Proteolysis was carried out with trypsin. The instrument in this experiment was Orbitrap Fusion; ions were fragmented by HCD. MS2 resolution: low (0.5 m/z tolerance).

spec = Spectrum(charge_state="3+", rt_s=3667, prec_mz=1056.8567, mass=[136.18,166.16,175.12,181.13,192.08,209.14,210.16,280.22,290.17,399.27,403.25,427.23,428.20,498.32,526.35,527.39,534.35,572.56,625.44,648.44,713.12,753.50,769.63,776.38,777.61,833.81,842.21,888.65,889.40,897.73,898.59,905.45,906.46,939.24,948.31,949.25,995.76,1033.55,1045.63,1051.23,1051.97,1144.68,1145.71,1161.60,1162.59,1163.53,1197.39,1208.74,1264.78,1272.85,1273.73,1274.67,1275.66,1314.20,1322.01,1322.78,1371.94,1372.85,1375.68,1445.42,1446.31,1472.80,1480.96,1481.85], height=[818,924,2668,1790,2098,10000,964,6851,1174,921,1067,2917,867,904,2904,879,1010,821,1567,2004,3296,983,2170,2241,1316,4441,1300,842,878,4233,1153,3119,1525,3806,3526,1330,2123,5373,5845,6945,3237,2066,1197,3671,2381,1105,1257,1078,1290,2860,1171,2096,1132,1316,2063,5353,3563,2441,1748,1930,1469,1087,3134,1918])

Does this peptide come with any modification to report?
No, none.

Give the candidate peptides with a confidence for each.
1. AHAFVVQQREEELQQTLQQEQNMLDR, probability 0.99

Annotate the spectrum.
y1 at 175.12, a2 at 181.13, b2 at 209.14, b3 at 280.22, y2 at 290.17, a4 at 399.27, y3 at 403.25, b4 at 427.23, b4 M+1 at 428.20, a5 at 498.32, b5 at 526.35, b5 M+1 at 527.39, y4 at 534.35, b6 at 625.44, y5 or b11++ at 648.44, b12++ or b18+++ at 713.12, b7 at 753.50, b13++ at 769.63, y6 at 776.38, b14++ at 833.81, b15-H2O++ at 888.65, b15++ at 897.73, y7 at 905.45, y7 M+1 at 906.46, b16-H2O++ at 939.24, b16++ at 948.31, b17-H2O++ at 995.76, y8 at 1033.55, parent-H2O+++ at 1051.23, y18++ at 1144.68, y9 at 1161.60, y9 M+1 at 1162.59, b20++ at 1197.39, y19++ at 1208.74, y20++ at 1272.85, y10 at 1274.67, y10 M+1 at 1275.66, y21++ at 1322.01, y22++ at 1371.94, y11 at 1375.68, y23++ at 1445.42, y24++ at 1480.96